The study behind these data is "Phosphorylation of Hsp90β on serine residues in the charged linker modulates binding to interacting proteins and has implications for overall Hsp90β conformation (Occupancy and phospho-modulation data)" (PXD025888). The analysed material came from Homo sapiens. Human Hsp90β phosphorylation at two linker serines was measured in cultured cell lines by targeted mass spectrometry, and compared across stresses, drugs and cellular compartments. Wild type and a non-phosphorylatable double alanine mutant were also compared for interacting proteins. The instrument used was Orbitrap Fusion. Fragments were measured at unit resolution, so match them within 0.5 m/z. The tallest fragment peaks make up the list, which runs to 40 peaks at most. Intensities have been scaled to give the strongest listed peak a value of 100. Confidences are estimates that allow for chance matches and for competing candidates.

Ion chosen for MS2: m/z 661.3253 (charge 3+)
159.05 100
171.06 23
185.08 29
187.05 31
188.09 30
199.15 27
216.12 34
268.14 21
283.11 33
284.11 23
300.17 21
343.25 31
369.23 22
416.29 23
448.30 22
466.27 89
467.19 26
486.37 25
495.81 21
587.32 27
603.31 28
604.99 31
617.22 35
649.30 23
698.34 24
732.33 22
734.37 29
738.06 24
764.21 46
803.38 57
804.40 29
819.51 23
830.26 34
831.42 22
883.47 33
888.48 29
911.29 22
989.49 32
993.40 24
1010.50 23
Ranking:
* NTEYK[Label:13C(6)15N(2)]GEYWAEHPTIK[Label:13C(6)15N(2)], probability 0.99
Modifications: a heavy SILAC label on K5 and a heavy SILAC label on K16
Elemental formula: C78[13C]12H128N18[15N]4O28
Precursor mass error: -0.6 ppm
Share of listed intensity explained: 53%
Organism: Homo sapiens
Neutral mass: 1980.954 Da
Order not shown by the fragments: N1-T2, K5-E7, I15-K16
Explained peaks: {"268.14": "y2", "369.23": "y3", "185.08": "y3(2+)", "466.27": "y4", "603.31": "y5", "732.33": "y6", "803.38": "y7", "989.49": "y8", "738.06": "y12(2+)", "819.51": "y13(2+)", "216.12": "b2", "830.26": "b7", "993.40": "b8", "448.30": "y4-H2O", "486.37": "y8-H2O(2+) or y12-H2O(3+)", "159.05": "W immonium", "467.19": "y4+i", "804.40": "y7+i", "831.42": "b7+i"}